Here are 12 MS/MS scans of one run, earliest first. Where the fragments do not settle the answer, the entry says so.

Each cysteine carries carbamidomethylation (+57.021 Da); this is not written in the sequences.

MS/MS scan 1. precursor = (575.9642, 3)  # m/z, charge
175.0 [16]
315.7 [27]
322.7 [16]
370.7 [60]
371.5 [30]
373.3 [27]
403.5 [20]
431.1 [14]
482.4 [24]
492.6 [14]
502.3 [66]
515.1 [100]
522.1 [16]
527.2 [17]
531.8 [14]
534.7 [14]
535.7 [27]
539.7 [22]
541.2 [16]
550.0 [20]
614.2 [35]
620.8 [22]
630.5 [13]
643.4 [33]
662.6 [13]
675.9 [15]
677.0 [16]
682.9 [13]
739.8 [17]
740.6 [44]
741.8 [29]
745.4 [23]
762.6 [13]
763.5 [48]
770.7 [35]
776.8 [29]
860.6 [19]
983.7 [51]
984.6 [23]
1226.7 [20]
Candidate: GEANKPTPADN(+0.98)KVIDR, 0.99
Modifications: deamidation on N11; Chemical formula: C72H120N22O27
Marked peaks:
y1: 175.0
y5++: 315.7
y6++: 373.3
y3: 403.5
b10-H2O++ or b5-H2O: 482.4
y4: 502.3
y9++: 515.1
y11++: 614.2
y5: 630.5
b13++: 662.6
y6: 745.4
y14++: 770.7
b15++: 776.8
y7: 860.6
y11: 1226.7

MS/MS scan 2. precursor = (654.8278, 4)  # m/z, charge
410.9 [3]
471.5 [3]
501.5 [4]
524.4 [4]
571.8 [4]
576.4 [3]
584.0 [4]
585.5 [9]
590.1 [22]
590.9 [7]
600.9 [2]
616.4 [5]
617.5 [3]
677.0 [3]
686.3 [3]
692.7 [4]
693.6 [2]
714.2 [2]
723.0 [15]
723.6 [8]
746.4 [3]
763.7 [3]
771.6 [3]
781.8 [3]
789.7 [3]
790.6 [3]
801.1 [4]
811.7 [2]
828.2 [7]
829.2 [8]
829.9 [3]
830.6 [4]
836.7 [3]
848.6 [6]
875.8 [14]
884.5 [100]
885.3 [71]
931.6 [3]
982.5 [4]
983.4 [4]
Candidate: TPEPVQPVPEEESHKDSEVPKEK via the M+1 peak, 0.90
Modifications: none; Chemical formula: C113H179N29O42
Marked peaks:
y4: 501.5
b5: 524.4
y15+++ or y10-H2O++: 590.1
y13++: 771.6
b8-H2O: 830.6
b8: 848.6
y15-H2O++: 875.8
y15++: 884.5
y8: 931.6

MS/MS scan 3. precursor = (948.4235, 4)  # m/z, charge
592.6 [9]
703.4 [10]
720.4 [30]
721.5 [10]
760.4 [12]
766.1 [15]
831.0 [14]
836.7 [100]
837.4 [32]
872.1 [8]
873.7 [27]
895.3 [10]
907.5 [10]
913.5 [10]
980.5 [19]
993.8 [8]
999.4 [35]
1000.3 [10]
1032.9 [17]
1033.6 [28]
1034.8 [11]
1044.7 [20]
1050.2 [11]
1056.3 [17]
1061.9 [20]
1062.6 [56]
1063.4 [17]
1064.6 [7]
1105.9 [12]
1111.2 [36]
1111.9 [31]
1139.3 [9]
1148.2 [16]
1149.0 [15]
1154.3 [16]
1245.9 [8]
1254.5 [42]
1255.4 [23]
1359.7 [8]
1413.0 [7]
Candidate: MSLEFSTGDSTQPN(+0.98)GGLSHTGTPKPAGAPMDQPCCR, 0.70
Marked peaks:
y5: 720.4
y5 M+1: 721.5
y22+++: 766.1
y24+++: 836.7
y16++: 872.1
y29+++: 999.4
y30+++: 1032.9
y32+++: 1111.2
y22++: 1148.2
y24++: 1254.5
y12: 1359.7
b29++: 1413.0

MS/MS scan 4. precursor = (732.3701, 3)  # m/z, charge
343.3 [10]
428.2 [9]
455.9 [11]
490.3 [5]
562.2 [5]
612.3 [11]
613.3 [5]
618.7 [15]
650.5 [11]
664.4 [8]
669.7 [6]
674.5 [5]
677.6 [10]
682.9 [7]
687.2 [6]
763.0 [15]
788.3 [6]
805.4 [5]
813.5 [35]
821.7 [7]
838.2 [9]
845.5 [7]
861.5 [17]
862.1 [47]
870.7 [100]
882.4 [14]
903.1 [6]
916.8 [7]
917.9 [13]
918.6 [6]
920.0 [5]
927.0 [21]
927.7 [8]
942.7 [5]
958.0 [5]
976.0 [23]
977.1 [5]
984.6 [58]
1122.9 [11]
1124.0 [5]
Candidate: GGIDINTCNQN(+0.98)GLNALHLAAK, 0.50 or GGIDINTCNQNGLN(+0.98)ALHLAAK, 0.25
Marked peaks, taking the likeliest candidate:
b4: 343.3
y13+++: 455.9
y11++: 562.2
y17+++: 618.7
y13++: 682.9
y14++: 763.0
y15++: 813.5
y16-H2O++: 861.5
y16++: 870.7
y17++: 927.0
y18++: 984.6
y11: 1122.9
y11 M+1: 1124.0

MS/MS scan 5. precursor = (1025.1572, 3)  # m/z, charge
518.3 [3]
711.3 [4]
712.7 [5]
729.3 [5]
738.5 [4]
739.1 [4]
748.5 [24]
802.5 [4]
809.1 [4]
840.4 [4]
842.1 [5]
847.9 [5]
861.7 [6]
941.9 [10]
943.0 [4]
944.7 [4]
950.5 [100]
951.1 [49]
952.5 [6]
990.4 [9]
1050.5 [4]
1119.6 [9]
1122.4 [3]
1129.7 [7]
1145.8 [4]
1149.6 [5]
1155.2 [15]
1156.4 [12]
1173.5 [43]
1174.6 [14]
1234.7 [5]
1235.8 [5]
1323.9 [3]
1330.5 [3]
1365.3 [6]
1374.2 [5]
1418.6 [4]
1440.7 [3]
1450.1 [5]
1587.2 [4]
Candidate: NLVSWESQTQPQAQLQDEEITEDDLR via the M+1 peak, 0.55 or NLVSWESQTQ(+0.98)PQAQLQDEEITEDDLR, 0.15 or NLVSWESQTQPQ(+0.98)AQLQDEEITEDDLR, 0.05 or NLVSWESQ(+0.98)TQPQAQLQDEEITEDDLR, 0.05
Marked peaks, taking the likeliest candidate:
y4: 518.3
b6-H2O: 711.3
b6: 729.3
y12++: 738.5
y6: 748.5
y13++: 802.5
y16-H2O++ or y16-NH3++: 941.9
b8: 944.7
y16++: 950.5
y8: 990.4
y9: 1119.6
b10: 1173.5
b10 M+1: 1174.6
y10: 1234.7
y10 M+1: 1235.8
y22++: 1330.5
b25-H2O++: 1440.7

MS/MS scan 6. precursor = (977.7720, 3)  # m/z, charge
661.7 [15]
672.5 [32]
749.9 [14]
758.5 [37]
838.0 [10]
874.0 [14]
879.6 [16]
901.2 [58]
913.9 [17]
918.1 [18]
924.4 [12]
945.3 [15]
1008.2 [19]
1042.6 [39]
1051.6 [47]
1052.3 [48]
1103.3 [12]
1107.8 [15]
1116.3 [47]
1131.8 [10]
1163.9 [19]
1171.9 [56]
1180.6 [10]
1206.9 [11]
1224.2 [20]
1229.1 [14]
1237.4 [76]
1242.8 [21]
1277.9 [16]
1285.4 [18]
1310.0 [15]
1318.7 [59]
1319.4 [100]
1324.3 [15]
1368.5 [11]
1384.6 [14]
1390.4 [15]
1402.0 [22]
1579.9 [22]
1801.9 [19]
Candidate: YMYNQESVDWVGDHNEPLTGFSWR via the M+1 peak, 0.65 or YMYN(+0.98)QESVDWVGDHNEPLTGFSWR, 0.10 or YMYNQ(+0.98)ESVDWVGDHNEPLTGFSWR, 0.10
Marked peaks, taking the likeliest candidate:
y17+++ or y11++: 672.5
y13++: 758.5
y22+++: 879.6
y15++: 901.2
y17++: 1008.2
y18-H2O++: 1042.6
y18++: 1051.6
y19++: 1116.3
y21++: 1237.4
b22++: 1285.4
y22++: 1318.7
y23++: 1384.6

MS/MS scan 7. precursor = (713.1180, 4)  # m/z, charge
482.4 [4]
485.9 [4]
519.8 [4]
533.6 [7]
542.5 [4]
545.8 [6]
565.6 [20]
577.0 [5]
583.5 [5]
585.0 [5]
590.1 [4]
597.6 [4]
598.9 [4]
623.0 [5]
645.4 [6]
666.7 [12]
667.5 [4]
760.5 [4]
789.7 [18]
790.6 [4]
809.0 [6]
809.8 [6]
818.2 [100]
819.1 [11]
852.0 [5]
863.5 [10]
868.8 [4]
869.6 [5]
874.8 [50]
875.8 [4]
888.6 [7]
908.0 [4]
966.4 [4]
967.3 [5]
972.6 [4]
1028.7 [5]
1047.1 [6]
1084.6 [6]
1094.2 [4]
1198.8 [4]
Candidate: QVGNKTECALLGFVSDLKQDYHAVR via the M+1 peak, 0.55 or QVGNKTECALLGFVSDLKQ(+0.98)DYHAVR, 0.30 or QVGN(+0.98)KTECALLGFVSDLKQDYHAVR, 0.10
Marked peaks, taking the likeliest candidate:
y4: 482.4
y9++: 565.6
y5: 645.4
y11++: 666.7
y6: 760.5
y13++ or b21+++: 789.7
y14++: 818.2
y15++ or y23+++: 874.8
y7: 888.6
b10-NH3: 1084.6

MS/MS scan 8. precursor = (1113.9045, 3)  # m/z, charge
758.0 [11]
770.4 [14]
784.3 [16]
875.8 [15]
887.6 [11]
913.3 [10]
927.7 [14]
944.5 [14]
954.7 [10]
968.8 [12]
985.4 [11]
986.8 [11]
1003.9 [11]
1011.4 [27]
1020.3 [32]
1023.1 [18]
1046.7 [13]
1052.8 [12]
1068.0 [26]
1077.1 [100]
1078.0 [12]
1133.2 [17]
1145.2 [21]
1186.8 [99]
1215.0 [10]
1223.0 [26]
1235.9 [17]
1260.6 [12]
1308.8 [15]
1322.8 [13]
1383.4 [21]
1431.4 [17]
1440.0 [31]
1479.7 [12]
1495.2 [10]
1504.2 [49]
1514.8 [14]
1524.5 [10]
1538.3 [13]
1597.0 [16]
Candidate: ICTLVHTAMDNPADLTATNITPTEALLQWK via the M+1 peak, 0.85
Modifications: only the fixed ones; Chemical formula: C146H236N38O47S2
Marked peaks:
y13++: 758.0
b14++: 770.4
y7: 887.6
b17++: 913.3
b19++: 1020.3
b20++: 1077.1
y10: 1186.8
b26++: 1383.4
b27++: 1440.0
b28++: 1504.2
y13: 1514.8
b29++: 1597.0

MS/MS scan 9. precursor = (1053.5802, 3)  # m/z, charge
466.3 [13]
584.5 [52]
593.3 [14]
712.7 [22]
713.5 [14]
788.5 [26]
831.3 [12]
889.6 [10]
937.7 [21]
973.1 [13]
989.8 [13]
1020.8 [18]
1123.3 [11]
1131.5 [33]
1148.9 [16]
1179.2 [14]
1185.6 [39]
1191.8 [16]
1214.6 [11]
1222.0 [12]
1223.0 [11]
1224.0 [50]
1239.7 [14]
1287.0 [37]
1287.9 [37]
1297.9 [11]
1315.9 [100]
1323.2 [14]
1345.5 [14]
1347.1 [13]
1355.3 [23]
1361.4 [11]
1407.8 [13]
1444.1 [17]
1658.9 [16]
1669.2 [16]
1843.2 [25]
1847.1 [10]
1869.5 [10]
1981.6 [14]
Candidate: MQEPLIPVAAPLAQAALQPSLETPPQPPPR via the M+1 peak, 0.60
Marked peaks:
y4: 466.3
b6: 712.7
y7: 788.5
y8: 889.6
y10: 1131.5
b23++: 1185.6
y24++: 1224.0
y12-H2O: 1297.9
y12: 1315.9
b26++: 1347.1
b28++ or y13: 1444.1
b18: 1843.2

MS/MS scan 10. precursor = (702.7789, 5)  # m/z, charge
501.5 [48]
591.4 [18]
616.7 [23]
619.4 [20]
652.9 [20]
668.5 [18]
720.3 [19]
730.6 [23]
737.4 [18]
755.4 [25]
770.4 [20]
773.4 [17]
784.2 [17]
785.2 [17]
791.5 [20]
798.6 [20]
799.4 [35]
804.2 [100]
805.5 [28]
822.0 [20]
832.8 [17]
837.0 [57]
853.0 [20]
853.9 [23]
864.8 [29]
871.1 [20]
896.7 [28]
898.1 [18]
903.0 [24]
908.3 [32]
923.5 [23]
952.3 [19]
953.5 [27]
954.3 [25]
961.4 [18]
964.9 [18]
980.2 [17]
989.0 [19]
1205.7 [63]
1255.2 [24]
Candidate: LIQHAQIPPEDSEIITNMAHLGVPIVTDSTLR via the M+1 peak, 0.30 or LIQHAQIPPEDSEIITN(+0.98)MAHLGVPIVTDSTLR, 0.15
Marked peaks, taking the likeliest candidate:
y9++: 501.5
y5: 591.4
y7-H2O: 773.4
y7: 791.5
b22+++ or b7: 804.2
y15++: 805.5
b23+++: 837.0

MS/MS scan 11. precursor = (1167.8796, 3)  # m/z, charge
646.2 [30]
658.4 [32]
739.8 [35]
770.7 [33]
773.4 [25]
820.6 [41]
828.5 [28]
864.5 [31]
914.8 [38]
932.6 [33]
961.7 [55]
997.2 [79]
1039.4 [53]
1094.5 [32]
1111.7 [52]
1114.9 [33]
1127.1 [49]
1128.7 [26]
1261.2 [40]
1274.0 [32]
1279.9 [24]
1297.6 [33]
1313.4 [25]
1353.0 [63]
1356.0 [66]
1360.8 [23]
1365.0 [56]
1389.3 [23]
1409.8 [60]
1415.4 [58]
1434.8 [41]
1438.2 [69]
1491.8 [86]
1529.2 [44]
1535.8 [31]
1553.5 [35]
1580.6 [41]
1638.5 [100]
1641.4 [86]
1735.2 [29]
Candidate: no confident match

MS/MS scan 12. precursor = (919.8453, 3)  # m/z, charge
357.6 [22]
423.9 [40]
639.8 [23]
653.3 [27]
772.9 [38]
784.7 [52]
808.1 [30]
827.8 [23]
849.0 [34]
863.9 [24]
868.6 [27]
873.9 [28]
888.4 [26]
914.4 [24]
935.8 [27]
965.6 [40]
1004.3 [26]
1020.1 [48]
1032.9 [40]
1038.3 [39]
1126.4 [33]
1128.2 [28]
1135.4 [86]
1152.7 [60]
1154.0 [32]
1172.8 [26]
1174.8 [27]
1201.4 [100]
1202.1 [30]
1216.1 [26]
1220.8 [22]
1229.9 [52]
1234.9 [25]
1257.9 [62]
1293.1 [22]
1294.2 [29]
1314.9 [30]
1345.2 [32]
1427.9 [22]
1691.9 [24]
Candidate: no reliable match

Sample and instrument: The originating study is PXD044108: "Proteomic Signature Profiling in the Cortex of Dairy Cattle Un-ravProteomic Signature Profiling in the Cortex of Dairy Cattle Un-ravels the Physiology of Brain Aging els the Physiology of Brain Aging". The sample was sourced from Bos taurus. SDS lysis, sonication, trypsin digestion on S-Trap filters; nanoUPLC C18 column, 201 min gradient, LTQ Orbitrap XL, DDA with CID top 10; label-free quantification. The sample: material: brain cortex; health: healthy; treatment: adult (7-12 years). Digestion of the proteins employed trypsin. Fragmentation technique: CID. Fragment tolerance: 0.5 m/z.